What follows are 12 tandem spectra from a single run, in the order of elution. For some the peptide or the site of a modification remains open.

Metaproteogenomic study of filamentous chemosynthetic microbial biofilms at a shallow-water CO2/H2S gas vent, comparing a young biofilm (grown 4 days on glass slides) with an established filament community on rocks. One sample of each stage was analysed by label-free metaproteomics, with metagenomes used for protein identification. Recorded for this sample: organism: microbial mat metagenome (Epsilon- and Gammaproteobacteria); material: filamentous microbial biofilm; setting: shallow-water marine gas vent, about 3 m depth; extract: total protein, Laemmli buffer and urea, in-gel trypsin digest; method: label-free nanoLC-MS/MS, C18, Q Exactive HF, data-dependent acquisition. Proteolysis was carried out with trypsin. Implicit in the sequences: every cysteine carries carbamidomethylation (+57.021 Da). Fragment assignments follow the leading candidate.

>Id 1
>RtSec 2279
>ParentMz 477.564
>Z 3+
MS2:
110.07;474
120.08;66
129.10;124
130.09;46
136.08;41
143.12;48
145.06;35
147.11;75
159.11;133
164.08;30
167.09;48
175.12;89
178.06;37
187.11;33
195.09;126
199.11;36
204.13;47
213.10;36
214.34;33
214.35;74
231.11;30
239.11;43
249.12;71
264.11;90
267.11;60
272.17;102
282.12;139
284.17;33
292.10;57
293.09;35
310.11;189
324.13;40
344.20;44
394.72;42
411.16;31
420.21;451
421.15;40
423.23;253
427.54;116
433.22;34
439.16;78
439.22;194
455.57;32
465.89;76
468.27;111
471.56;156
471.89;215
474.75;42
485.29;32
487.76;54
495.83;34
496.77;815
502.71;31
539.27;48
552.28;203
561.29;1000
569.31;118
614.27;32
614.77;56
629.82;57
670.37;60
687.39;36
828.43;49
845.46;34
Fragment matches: y1 +R at 175.12, y2 +P at 272.17, y4 +GR at 485.29, y6 +TT at 687.39, y6^2 at 344.20, y7^2 +T at 394.72, y8 +G at 845.46, y8^2 at 423.23, y9^2 +F at 496.77, y10^2 +E at 561.29, y11^2 +H at 629.82, y11^3 at 420.21, y12^3 +G at 439.22, b3 +N[Deamidated]GH at 310.11, b4 +E at 439.16, y4-NH3 at 468.27, y5-NH3 at 569.31, y8-NH3 at 828.43, y9-H2O^2 at 487.76, y10-H2O^2 at 552.28, b3-H2O at 292.10, b3-NH3 at 293.09, b4-H2O at 421.15, a2 at 145.06, a3 at 282.12, a4 at 411.16, precursor-H2O^3 at 471.56, precursor-NH3^3 at 471.89, internal-GH-CO at 167.09, internal-GH at 195.09, internal-HE-CO at 239.11, internal-HE at 267.11, internal-GHE at 324.13, Imm-H at 110.07, Imm-F at 120.08
Plausible peptides:
- N[Deamidated]GHEFGTTTGRPR (prob. 0.98)
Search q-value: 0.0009

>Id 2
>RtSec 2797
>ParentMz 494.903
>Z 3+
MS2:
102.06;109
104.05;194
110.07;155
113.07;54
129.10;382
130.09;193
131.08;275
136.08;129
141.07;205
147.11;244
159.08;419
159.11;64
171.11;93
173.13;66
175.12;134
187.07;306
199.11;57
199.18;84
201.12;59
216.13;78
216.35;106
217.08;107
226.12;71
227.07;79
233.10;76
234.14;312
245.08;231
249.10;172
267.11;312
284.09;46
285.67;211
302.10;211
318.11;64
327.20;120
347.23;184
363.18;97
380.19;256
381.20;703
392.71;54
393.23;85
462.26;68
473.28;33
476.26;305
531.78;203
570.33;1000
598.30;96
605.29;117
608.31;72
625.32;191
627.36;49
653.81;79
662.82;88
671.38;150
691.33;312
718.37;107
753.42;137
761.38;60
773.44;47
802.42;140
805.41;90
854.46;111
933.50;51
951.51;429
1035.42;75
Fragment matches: y1 +K at 147.11, y2 +S at 234.14, y3 +L at 347.23, y4 +D at 462.26, y5 +Y at 625.32, y7 +SK[Methyl] at 854.46, y8 +P at 951.51, y8^2 at 476.26, y10^2 +DE at 598.30, y11^2 +E at 662.82, y12^2 +G at 691.33, b2 +TG at 159.08, y1-H2O at 129.10, y1-NH3 at 130.09, y2-H2O at 216.13, y8-H2O at 933.50, y9-H2O^2 at 531.78, y11-H2O^2 at 653.81, b2-H2O at 141.07, a2 at 131.08, internal-GED-H2O at 284.09, internal-GED at 302.10, internal-PSK[Methyl] at 327.20, internal-PSK[Methyl]YD at 605.29, internal-PSK[Methyl]YDL at 718.37, Imm-E at 102.06, Imm-Y at 136.08
Plausible peptides:
- TGEDEPSK[Methyl]YDLSK (prob. 0.65)
- other (prob. 0.35)

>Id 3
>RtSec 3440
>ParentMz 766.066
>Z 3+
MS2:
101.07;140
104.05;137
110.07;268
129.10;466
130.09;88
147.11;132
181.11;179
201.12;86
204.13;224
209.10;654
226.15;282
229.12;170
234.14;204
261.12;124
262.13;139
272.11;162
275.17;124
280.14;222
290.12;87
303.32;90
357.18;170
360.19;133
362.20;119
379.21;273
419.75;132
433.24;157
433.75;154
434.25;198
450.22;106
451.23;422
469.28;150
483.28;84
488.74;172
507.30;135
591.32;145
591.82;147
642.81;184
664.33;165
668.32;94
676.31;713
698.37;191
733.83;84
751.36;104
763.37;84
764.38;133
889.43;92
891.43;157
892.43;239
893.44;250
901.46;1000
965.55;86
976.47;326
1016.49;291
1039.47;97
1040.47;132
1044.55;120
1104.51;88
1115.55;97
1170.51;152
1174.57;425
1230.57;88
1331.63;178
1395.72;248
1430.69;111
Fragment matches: y1 +K at 147.11, y2 +S at 234.14, y4 +SE at 450.22, y6 +PT[Formyl] at 676.31, y8 +PK at 901.46, y8^2 at 451.23, y9 +D at 1016.49, y10 +V at 1115.55, y12 +TD at 1331.63, y13 +V at 1430.69, y19^2 at 1044.55, b2 +HA at 209.10, b3 +A at 280.14, b4 +V at 379.21, b5 +K at 507.30, b8^2 +PYV at 433.75, b9 +V at 965.55, b9^2 at 483.28, b11^2 +TD at 591.32, b13 +VD at 1395.72, b13^2 at 698.37, y1-H2O at 129.10, y1-NH3 at 130.09, b3-H2O at 262.13, a2 at 181.11, internal-VT at 201.12, internal-KP at 226.15, internal-PY at 261.12, internal-PYV at 360.19, internal-PKPT[Formyl]SE at 668.32, Imm-H at 110.07, b11^2+i at 591.82
Plausible peptides:
- HAAVKPYVVTDVDPKPT[Formyl]SESK (prob. 0.85)
- other (prob. 0.15)
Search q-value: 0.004

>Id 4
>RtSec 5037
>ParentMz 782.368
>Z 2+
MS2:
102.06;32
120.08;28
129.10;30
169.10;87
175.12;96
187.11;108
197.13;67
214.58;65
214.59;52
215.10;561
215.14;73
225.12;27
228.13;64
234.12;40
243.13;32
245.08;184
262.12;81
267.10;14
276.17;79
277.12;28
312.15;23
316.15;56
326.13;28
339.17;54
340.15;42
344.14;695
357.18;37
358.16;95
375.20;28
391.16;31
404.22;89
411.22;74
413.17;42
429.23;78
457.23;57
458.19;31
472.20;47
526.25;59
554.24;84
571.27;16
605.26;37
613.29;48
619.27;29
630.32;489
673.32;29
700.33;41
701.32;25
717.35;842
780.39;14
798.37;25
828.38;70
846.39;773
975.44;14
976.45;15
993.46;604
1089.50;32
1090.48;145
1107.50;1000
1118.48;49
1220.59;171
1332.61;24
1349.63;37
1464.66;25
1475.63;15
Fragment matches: y1 +R at 175.12, y2 +T at 276.17, y5 +PE[Methyl]N at 630.32, y7 +DT at 846.39, y8 +F at 993.46, y9 +N at 1107.50, y10 +I at 1220.59, y11 +E at 1349.63, y12 +D at 1464.66, b2 +VD at 215.10, b3 +E at 344.14, b4 +I at 457.23, b5 +N at 571.27, y5-NH3 at 613.29, y7-H2O at 828.38, y8-H2O at 975.44, y9-H2O at 1089.50, y9-NH3 at 1090.48, y11-NH3 at 1332.61, b3-H2O at 326.13, b5-NH3 at 554.24, b6-H2O at 700.33, b6-NH3 at 701.32, a2 at 187.11, a3 at 316.15, a4 at 429.23, internal-EI-CO at 215.14, internal-EI-H2O at 225.12, internal-IN at 228.13, internal-NF-CO at 234.12, internal-EI at 243.13, internal-DE at 245.08, internal-NF at 262.12, internal-EIN-H2O at 339.17, internal-DEI-H2O at 340.15, internal-EIN at 357.18, internal-DEI at 358.16, internal-INF at 375.20, internal-DEIN at 472.20, Imm-E at 102.06, Imm-F at 120.08, y8-H2O+i at 976.45
Plausible peptides:
- VDEINFDTPE[Methyl]NTR (prob. 0.45)
- VDEINFD[Methyl]TPENTR (prob. 0.10)
- other (prob. 0.45)
Positional isomers that this scan does not fully resolve.

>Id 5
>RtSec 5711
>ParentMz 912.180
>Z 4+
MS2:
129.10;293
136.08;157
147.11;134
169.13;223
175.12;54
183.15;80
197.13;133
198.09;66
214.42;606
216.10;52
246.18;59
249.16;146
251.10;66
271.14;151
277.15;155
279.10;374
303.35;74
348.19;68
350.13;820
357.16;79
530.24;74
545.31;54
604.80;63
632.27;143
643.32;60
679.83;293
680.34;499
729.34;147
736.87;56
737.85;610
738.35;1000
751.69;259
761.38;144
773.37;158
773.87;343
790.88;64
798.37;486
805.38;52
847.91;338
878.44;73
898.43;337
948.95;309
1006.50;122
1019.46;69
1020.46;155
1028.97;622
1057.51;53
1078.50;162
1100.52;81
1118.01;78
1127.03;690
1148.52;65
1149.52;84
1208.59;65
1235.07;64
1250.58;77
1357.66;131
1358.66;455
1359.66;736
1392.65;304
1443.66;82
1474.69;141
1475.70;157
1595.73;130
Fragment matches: y1 +K at 147.11, y2 +V at 246.18, y7 at 878.44, y9 +GA at 1006.50, y11 +TT at 1208.59, y11^2 at 604.80, y15 at 1595.73, y15^2 at 798.37, y16^2 +V at 847.91, y17^2 +T at 898.43, y18^2 +T at 948.95, y19^2 +C at 1028.97, y20^2 +V at 1078.50, y21^2 +P at 1127.03, y21^3 at 751.69, y23^2 +SE at 1235.07, b3 +ASG at 216.10, b7 at 632.27, b14 at 1392.65, y1-H2O at 129.10, y19-NH3^2 at 1020.46, y21-H2O^2 at 1118.01, b3-H2O at 198.09, internal-PVC at 357.16, Imm-Y at 136.08
Plausible peptides:
- ASGMEGVKPGVYSEPVCTTVGSQDTTGAMTRDEVK selected as M+1 (prob. 0.90)
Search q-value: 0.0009

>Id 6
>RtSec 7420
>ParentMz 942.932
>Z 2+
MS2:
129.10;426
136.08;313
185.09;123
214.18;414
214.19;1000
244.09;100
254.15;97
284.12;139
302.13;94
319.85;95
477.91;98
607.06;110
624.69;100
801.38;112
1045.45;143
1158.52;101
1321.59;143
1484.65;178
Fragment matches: y7 at 801.38, y9 +ED at 1045.45, y10 +L at 1158.52, y11 +Y at 1321.59, y12 +Y at 1484.65, b3 +ASE[Methyl] at 302.13, y1-H2O at 129.10, b3-H2O at 284.12, Imm-Y at 136.08
Plausible peptides:
- ASE[Methyl]VYYLEDGE[Methyl]YGYAK (prob. 0.30)
- other (prob. 0.70)

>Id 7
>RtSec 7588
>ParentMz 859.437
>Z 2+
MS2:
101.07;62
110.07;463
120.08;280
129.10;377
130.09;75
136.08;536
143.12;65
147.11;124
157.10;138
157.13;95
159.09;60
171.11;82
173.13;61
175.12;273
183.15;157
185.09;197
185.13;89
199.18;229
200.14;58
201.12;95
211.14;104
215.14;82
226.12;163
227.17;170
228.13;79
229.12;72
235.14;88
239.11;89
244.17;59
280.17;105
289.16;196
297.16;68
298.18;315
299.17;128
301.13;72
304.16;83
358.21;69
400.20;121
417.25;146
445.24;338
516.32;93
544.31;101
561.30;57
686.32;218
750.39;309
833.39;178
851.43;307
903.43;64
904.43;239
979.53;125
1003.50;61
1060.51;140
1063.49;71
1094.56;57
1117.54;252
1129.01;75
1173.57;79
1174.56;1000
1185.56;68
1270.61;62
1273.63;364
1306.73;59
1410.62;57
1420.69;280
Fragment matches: y1 +R at 175.12, y2 +N at 289.16, y6 at 686.32, y7 +F at 833.39, y8 +A at 904.43, y9 +V at 1003.50, y10 +G at 1060.51, y11 +G at 1117.54, y12 +G at 1174.56, y13 +V at 1273.63, y14 +F at 1420.69, b2 +SP at 185.09, b3 +I at 298.18, b4 +F at 445.24, b5 +V at 544.31, b3-H2O at 280.17, a2 at 157.10, a4 at 417.25, a5 at 516.32, internal-VA-CO at 143.12, internal-VA at 171.11, internal-PI-CO at 183.15, internal-PI at 211.14, internal-PQ at 226.12, internal-GVA at 228.13, internal-PIF at 358.21, Imm-Q at 101.07, Imm-F at 120.08
Plausible peptides:
- SPIFVGGGVAFGPQN[Deamidated]NR (prob. 0.80)
- SPIFVGGGVAFGPQ[Deamidated]NNR (prob. 0.15)
- SPIFVGGGVAFGPQNN[Deamidated]R (prob. 0.05)
Positional isomers that this scan does not fully resolve.

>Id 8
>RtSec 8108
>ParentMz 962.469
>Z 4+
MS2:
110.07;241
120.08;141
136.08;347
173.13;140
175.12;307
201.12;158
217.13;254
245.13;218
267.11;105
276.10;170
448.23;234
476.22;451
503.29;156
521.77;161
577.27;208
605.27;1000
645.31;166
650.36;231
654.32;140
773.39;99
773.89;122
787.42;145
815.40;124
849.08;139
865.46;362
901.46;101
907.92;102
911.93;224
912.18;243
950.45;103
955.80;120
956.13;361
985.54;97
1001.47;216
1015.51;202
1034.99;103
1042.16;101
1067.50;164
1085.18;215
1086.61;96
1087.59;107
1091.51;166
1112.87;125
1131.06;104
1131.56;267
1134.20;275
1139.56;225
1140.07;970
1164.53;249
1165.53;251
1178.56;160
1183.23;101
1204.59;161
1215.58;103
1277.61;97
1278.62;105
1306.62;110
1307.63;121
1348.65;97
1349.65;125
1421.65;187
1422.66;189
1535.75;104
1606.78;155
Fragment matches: y1 +R at 175.12, y8 at 865.46, y14^2 at 773.39, b2 +LS at 201.12, b24^2 at 1421.65, a2 at 173.13, Imm-H at 110.07, Imm-F at 120.08, y14^2+i at 773.89
Plausible peptides:
- LSPFFENLNFERDDNTM[Oxidation]VINFGPQHPSAHGQLR selected as M+3 (prob. 0.55)
- other (prob. 0.45)

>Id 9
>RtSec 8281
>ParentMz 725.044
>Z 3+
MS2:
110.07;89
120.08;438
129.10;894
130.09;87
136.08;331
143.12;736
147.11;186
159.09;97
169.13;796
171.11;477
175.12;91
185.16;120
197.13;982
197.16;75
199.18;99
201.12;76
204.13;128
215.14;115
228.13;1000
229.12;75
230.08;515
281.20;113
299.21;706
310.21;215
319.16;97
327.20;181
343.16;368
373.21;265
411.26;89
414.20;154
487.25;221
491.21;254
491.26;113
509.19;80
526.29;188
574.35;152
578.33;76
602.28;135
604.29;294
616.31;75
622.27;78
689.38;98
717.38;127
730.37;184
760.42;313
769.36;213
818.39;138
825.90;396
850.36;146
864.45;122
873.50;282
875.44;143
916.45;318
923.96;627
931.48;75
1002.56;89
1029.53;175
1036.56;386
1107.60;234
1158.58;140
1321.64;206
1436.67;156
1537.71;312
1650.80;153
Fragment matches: y1 +K at 147.11, y3 +PE at 373.21, y4 +N at 487.25, y5 +N[Deamidated] at 602.28, y6 +K at 730.37, y7 +W at 916.45, y8 +I at 1029.53, y9 +E at 1158.58, y10 +Y at 1321.64, y11 +D at 1436.67, y12 +T at 1537.71, y12^2 at 769.36, y13 +I at 1650.80, y13^2 at 825.90, y14^2 +V at 875.44, y15^2 +P at 923.96, b2 +GI at 171.11, b3 +G at 228.13, b4 +V at 327.20, y1-H2O at 129.10, y1-NH3 at 130.09, a2 at 143.12, a4 at 299.21, internal-VP-CO at 169.13, internal-VP at 197.13, internal-IT at 215.14, internal-N[Deamidated]N at 230.08, internal-PVI at 310.21, internal-PVIT at 411.26, internal-TDYE at 509.19, internal-PVITD at 526.29, Imm-Y at 136.08, Imm-W at 159.09
Plausible peptides:
- GIGVPVITDYEIWKN[Deamidated]NPEK (prob. 0.95)
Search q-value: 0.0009

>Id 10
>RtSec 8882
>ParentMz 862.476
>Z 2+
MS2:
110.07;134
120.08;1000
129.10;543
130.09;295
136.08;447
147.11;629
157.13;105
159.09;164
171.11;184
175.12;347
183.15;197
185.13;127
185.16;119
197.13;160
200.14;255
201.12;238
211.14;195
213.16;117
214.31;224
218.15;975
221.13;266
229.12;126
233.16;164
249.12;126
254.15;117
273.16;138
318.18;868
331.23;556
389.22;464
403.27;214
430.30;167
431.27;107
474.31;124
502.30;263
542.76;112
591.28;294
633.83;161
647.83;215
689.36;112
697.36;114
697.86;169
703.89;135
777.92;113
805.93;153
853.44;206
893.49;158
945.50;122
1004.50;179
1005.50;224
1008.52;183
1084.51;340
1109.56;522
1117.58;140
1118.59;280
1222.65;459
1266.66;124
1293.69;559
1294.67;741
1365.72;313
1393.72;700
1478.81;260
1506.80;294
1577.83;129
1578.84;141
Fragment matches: y1 +K at 147.11, y2 +A at 218.15, y3 +I at 331.23, y4 +V at 430.30, y9 at 1008.52, y10 +T at 1109.56, y11 +L at 1222.65, y12 +A at 1293.69, y13^2 +I at 703.89, y15^2 +GF at 805.93, b2 +IG at 171.11, b3 +F at 318.18, b4 +I at 431.27, b5 +A at 502.30, b8 +LTD[Cation:Na] at 853.44, b10 +CA at 1084.51, b13 +PLV at 1393.72, b14 +I at 1506.80, b15 +A at 1577.83, y1-H2O at 129.10, y1-NH3 at 130.09, y2-H2O at 200.14, y2-NH3 at 201.12, a4 at 403.27, a5 at 474.31, a13 at 1365.72, a14 at 1478.81, internal-IA-CO at 157.13, internal-PL-CO at 183.15, internal-IA at 185.13, internal-LV-CO at 185.16, internal-PL at 211.14, internal-LV at 213.16, internal-GFIA at 389.22, Imm-F at 120.08, b15+i at 1578.84
Plausible peptides:
- IGFIALTDCAPLVIAK + a sodium ion in place of a proton (+21.982 Da) (site open) (prob. 0.90)

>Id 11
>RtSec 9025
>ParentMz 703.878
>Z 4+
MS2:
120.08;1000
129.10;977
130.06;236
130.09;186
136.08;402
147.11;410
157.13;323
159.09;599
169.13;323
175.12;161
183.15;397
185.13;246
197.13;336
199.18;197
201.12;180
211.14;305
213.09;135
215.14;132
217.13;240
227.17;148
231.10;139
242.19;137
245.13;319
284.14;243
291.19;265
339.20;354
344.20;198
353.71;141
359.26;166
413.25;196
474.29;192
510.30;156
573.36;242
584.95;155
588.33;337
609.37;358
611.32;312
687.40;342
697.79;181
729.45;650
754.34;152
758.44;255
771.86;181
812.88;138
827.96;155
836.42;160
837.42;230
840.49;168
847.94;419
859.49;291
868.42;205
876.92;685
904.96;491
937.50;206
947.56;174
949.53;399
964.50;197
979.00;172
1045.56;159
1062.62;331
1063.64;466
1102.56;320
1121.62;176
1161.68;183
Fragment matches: y1 +K at 147.11, y3 +LV at 359.26, y4 +D at 474.29, y5 +V at 573.36, y7 +GV at 729.45, y14^2 at 771.86, y16^2 +PI at 876.92, y20^2 at 1102.56, b2 +LK at 242.19, b4 +GN at 413.25, b5 +P at 510.30, b6 +V at 609.37, b7^2 +P at 353.71, b9 +IQ at 947.56, b16^2 at 847.94, b17^2 +N at 904.96, y1-H2O at 129.10, y1-NH3 at 130.09, y8-NH3 at 840.49, internal-PIQ at 339.20, Imm-F at 120.08
Plausible peptides:
- LKGNPVPIQLPIGAEENFQGVVDLVK + a calcium ion in place of two protons (+37.947 Da) (site open) (prob. 0.90)

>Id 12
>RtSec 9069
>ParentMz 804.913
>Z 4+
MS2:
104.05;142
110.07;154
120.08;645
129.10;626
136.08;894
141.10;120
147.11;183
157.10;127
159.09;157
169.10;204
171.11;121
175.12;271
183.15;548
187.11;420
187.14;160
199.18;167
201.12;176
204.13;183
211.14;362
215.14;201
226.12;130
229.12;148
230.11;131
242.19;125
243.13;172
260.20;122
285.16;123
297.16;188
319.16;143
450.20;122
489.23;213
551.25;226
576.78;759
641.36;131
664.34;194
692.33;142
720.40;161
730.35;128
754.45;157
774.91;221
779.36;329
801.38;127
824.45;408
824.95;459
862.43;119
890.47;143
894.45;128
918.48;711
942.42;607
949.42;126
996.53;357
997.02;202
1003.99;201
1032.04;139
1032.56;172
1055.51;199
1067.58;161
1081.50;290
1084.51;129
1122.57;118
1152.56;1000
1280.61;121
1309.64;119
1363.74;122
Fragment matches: y1 +K at 147.11, y2 +G at 204.13, y3 +D at 319.16, y4 +M at 450.20, y5 +T at 551.25, y6 +L at 664.34, y7 +D at 779.36, y8 +Y at 942.42, y9 +L at 1055.51, y10 +P at 1152.56, y10^2 at 576.78, y12 +GA at 1280.61, b2 +LK at 242.19, b6 at 641.36, b7 +I at 754.45, b15^2 at 774.91, b16^2 +V at 824.45, b18^2 +MG at 918.48, b20^2 +VG at 996.53, b21^2 +A at 1032.04, y1-H2O at 129.10, y2-NH3 at 187.11, internal-AP-CO at 141.10, internal-GV at 157.10, internal-AP at 169.10, internal-AV at 171.11, internal-IP-CO at 183.15, internal-LT-CO at 187.14, internal-DI-CO at 201.12, internal-IP at 211.14, internal-LT at 215.14, internal-GAP at 226.12, internal-DI at 229.12, internal-NAV at 285.16, internal-PLYD at 489.23, Imm-M at 104.05, Imm-H at 110.07, Imm-F at 120.08, Imm-Y at 136.08, b16^2+i at 824.95
Plausible peptides:
- LKNAVDIPGFDHALGVMGVGAPLYDLTMDGK selected as M+2 (prob. 0.99)
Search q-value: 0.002